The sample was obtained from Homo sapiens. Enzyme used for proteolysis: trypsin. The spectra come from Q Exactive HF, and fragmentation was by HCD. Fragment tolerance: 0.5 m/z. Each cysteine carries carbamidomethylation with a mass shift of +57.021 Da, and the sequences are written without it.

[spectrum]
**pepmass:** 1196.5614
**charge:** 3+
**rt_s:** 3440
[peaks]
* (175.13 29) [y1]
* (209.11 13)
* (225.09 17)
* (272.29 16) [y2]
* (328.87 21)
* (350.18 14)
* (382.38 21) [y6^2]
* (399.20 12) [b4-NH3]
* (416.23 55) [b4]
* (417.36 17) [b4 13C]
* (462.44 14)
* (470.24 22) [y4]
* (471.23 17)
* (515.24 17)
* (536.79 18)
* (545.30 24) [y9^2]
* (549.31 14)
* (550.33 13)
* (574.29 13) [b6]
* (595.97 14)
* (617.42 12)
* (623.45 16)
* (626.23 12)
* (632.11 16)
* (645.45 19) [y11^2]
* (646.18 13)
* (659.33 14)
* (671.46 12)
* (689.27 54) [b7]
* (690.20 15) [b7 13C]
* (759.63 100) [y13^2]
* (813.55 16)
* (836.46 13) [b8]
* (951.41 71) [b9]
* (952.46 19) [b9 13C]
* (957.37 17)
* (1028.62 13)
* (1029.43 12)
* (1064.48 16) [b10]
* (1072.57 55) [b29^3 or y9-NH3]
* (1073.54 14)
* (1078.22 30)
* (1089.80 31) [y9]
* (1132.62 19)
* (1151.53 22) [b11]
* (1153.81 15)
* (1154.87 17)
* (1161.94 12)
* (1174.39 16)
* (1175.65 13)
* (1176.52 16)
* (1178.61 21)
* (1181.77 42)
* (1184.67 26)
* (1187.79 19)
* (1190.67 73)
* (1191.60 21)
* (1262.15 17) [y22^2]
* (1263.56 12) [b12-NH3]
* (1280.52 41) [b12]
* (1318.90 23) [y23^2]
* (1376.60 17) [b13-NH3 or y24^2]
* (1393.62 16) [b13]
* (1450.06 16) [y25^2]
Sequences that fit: {"RGSDASDFDISEIQSVCSDVETVPQTHRPTPR isolated at M+1": "probable, 85%", "other": "unlikely, 15%"}
Elemental formula: C148H236N46O56S
Share of listed intensity explained: 53%
Protein's organism: Homo sapiens
Observed mass: 3586.662 Da (M+1 peak)
Residues the ladder does not order: R1-D4, A5-S6, Q14-D19, V20-E21, T22-V23, P24-T26, H27-R28, P29-T30